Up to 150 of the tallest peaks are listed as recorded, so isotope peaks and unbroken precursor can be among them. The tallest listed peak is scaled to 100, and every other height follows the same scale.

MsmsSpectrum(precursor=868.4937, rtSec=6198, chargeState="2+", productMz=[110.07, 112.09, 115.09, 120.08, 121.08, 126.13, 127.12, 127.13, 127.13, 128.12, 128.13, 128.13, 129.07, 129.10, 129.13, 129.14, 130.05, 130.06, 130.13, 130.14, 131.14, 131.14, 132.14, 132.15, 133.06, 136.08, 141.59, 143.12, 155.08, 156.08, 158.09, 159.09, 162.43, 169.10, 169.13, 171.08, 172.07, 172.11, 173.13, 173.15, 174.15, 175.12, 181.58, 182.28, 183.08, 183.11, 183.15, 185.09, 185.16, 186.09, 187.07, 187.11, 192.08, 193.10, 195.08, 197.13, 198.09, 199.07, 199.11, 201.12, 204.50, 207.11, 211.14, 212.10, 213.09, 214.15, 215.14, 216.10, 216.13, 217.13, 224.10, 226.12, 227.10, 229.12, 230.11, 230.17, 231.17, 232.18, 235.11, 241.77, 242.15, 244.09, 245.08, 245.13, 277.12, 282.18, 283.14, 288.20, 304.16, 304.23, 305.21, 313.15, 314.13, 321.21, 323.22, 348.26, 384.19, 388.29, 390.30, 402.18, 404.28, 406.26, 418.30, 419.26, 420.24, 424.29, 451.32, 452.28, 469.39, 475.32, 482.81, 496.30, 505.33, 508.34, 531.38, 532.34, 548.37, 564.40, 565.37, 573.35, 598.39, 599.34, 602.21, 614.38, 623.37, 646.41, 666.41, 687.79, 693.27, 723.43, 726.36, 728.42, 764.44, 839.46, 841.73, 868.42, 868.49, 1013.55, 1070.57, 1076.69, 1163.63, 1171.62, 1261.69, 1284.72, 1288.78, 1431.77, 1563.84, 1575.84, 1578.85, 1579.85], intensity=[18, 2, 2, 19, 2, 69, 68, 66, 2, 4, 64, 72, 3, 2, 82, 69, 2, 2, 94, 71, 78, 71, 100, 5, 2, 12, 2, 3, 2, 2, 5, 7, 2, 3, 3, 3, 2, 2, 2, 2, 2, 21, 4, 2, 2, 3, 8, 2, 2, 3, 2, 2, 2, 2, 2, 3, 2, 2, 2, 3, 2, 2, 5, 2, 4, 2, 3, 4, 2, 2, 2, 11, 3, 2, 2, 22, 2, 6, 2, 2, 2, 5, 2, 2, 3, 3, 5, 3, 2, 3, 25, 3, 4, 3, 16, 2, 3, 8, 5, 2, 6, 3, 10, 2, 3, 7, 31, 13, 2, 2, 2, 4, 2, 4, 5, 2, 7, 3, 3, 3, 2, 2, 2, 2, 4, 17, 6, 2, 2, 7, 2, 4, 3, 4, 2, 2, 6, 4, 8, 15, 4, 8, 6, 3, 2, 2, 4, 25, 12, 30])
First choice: [+304.2071]-FLTGPQSQWVLR (prob. 0.99)
Mods: a TMTpro tag on the N-terminus
Elemental formula: C75[13C]7H127N19[15N]2O20
Theoretical neutral mass: 1734.9742 Da
Mass error: -0.8 ppm
Bond coverage: 7 of 11
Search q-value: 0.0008
Protein: Obscurin-like protein 1 (Obsl1, D3YYU8)
Order not shown by the fragments: P5-Q8, W9-V10
Annotation: 112.09: immonium R-NH3, 120.08: immonium F, 121.08: immonium F isotope, 126.13: reporter, 127.12: reporter, 127.13: reporter, 127.13: reporter, 128.12: reporter, 128.13: reporter, 128.13: reporter, 129.13: reporter, 129.14: reporter, 130.13: reporter, 130.14: reporter, 131.14: reporter, 131.14: reporter, 132.14: reporter, 132.15: reporter, 158.09: y1-NH3, 159.09: immonium W, 175.12: y1, 283.14: int GPQ, 288.20: y2, 305.21: whole tag, 313.15: int PQS, 384.19: int TGPQ, 402.18: int SQW, 424.29: a1, 452.28: b1, 565.37: b2, 573.35: y4, 666.41: b3, 723.43: b4, 726.36: int PQSQWV, 868.49: prec++, 1013.55: y8, 1070.57: y9, 1163.63: b8, 1171.62: y10, 1431.77: b10-NH3

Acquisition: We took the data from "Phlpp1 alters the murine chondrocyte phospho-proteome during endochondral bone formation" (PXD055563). The sample is from Mus musculus. Sample details: material: chondrocytes; extract: total protein (unenriched); fraction: 09. The proteins had been digested by trypsin. The mass spectrometer used for acquisition was Orbitrap Fusion Lumos.